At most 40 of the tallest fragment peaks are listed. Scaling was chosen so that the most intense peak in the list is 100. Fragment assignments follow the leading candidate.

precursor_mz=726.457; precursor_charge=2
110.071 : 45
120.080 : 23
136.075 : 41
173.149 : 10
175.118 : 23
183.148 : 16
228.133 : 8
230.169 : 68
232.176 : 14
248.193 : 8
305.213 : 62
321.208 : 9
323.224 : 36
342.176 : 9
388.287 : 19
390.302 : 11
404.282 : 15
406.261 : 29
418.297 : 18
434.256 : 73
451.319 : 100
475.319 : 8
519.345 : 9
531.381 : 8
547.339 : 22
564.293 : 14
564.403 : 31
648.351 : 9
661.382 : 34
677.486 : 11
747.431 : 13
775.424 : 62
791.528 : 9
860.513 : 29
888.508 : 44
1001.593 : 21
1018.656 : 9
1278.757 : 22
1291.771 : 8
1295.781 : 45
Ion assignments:
  451.319 y(1)+
  434.256 b(1)+
  775.424 b(4)+
  305.213 cleaved tag
  888.508 b(5)+
  661.382 b(3)+
  564.403 y(2)+
  860.513 a(5)+
  406.261 a(1)+
  547.339 b(2)+
  1001.593 b(6)+
  747.431 a(4)+
  677.486 y(3)+
  1018.656 y(6)+
  791.528 y(4)+
  342.176 int INN
  519.345 a(2)+
  228.133 int IN
Leading candidate: [TMTpro]-EINNIIK[TMTpro] 0.95
Mods: a TMTpro tag on the N-terminus and a TMTpro tag on K7
Elemental formula: C53[13C]14H116N12[15N]4O18
Calculated mass: 1450.9005 Da
Explained intensity: 55%
Bonds covered: 6 of 6
Order taken from the database: none

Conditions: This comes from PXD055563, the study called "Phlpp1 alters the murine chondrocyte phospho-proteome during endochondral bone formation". Origin (species): Mus musculus. Experimental condition: material: chondrocytes; extract: total protein (unenriched); fraction: 11. Enzyme used for proteolysis: trypsin. The mass spectrometer was Orbitrap Fusion Lumos.